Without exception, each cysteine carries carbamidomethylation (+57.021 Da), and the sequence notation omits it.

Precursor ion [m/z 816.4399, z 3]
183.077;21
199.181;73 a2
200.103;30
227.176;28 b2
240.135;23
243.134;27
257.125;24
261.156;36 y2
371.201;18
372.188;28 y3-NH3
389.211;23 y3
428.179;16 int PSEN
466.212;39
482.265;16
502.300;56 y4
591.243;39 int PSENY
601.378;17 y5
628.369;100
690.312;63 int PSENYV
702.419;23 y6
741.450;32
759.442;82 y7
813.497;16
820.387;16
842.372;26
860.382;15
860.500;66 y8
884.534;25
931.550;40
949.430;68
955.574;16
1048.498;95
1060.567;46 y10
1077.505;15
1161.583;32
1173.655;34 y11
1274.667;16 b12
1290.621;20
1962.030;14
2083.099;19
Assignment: LIPSENYVSTAVLEATGTVLQNK
Probability correct: 0.90
Theoretical neutral mass: 2446.2955 Da
Precursor error: +1.0 ppm
Cleavages seen: 10 of 22
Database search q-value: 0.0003
From protein: Serine hydroxymethyltransferase (glyA3, A0ABY3YZP1)
Location: 34-56
Observed mass: 2446.298 Da
Order taken from the database: P3-V12, E14-A15, N22-K23

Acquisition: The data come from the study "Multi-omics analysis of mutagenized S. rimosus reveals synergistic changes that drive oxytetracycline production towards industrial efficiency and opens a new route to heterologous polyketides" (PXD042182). Species: Streptomyces rimosus subsp. rimosus. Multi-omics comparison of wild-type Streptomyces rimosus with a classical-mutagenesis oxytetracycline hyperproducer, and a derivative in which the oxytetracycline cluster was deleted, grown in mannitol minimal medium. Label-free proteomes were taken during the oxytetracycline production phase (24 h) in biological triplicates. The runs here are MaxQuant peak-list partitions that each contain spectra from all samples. Cleaved with trypsin. Tandem mass spectra were obtained on Q Exactive HF. These are deconvoluted peaks, so an ion of higher charge, the precursor included, can appear at its 1+ m/z.